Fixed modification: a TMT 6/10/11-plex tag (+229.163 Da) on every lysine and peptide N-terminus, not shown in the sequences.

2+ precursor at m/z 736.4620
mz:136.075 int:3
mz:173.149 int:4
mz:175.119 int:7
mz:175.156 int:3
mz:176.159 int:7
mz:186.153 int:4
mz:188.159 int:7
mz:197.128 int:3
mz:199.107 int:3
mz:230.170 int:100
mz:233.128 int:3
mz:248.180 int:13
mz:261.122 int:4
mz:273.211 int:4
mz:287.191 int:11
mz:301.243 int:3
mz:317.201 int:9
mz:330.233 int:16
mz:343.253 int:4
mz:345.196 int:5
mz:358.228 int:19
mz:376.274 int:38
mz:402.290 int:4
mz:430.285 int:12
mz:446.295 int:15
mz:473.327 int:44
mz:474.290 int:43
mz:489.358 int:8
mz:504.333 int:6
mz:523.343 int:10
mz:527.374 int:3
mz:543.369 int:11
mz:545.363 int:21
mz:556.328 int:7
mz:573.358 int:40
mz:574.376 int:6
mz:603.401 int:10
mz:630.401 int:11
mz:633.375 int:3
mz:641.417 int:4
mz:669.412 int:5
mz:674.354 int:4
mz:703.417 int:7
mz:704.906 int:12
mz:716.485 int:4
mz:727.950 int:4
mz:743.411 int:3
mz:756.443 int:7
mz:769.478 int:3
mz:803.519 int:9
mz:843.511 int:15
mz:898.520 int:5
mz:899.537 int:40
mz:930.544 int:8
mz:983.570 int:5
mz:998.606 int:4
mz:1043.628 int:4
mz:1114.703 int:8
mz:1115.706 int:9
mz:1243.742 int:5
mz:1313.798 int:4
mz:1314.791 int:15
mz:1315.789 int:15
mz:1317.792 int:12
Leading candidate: GAPTISINLK, probability 0.99
Modified residues: only the fixed ones
Backbone bonds with an ion: 8 of 9
Observed mass: 1470.909 Da
Residues the ladder does not order: P3-T4
Labelled peaks: tag ion at 230.170; b1 at 287.191; a2 at 330.233; b2 at 358.228; y1 at 376.274; y2 at 489.358; b4 at 556.328; y3 at 603.401; a5 at 641.417; b5 at 669.412; y4 at 716.485; precursor-NH3 2+ at 727.950; b6 at 756.443; y5 at 803.519; b8 at 983.570; y8 at 1114.703; y8 M+1 at 1115.706
Probable second peptide in the scan: PFVPVETPK, 2+, precursor 736.45. Ions: y2 at 473.327; b2 at 474.290; b3 at 573.358; y3 at 574.376; y4 at 703.417; b5 at 769.478; b6 at 898.520; y6 at 899.537; y7 at 998.606

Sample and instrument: The sample is from Drosophila melanogaster. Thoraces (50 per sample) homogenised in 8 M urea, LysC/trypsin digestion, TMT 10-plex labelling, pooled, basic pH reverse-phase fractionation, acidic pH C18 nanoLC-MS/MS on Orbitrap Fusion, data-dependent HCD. The sample: run type: fraction series; strain: w1118; material: thorax (skeletal muscle), male; mixed conditions: age 1 week and 8 weeks; fraction: 4. The proteins underwent trypsin digestion. Acquisition details: instrument Orbitrap Fusion, fragmentation HCD.